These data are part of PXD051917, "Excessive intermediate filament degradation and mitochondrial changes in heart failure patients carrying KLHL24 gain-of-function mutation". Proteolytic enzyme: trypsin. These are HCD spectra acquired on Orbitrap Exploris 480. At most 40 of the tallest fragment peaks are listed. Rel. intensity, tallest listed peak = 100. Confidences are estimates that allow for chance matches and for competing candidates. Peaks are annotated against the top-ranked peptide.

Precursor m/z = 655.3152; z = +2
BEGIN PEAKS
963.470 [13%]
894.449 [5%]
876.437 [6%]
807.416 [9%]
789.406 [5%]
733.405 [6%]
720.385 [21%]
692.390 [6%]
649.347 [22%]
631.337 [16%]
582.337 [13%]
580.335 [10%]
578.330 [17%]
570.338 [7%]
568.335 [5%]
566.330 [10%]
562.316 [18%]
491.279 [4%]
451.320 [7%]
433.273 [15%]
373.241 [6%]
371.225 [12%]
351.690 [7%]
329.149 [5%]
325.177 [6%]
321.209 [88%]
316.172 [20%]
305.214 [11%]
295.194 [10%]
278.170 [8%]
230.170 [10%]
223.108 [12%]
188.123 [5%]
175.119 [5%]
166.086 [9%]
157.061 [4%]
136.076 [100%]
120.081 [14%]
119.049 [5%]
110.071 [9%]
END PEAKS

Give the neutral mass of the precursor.
M = (m/z − 1.00728) × 2 = 1308.616 Da.

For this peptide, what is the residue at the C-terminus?
Phenylalanine [F].

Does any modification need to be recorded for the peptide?
Yes, this peptide carries a TMTpro tag on the N-terminus.

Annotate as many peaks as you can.
mz,ion
166.086,y_1 +F
329.149,y_2 +Y
433.273,b_1 +[+304.2071]-Q
562.316,b_2 +E
649.347,b_3 +S
720.385,b_4 +A
807.416,b_5 +S
894.449,b_6 +S
631.337,b_3-H2O
789.406,b_5-H2O
876.437,b_6-H2O
963.470,b_7-H2O
692.390,a_4
120.081,Imm-F
136.076,Imm-Y
305.214,intact tag

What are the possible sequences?
[+304.2071]-QESASSSYF [0.99]

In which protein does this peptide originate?
Synaptopodin-2 (SYNPO2, Q9UMS6), residues 1059 to 1067.

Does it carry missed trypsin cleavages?
Zero missed sites.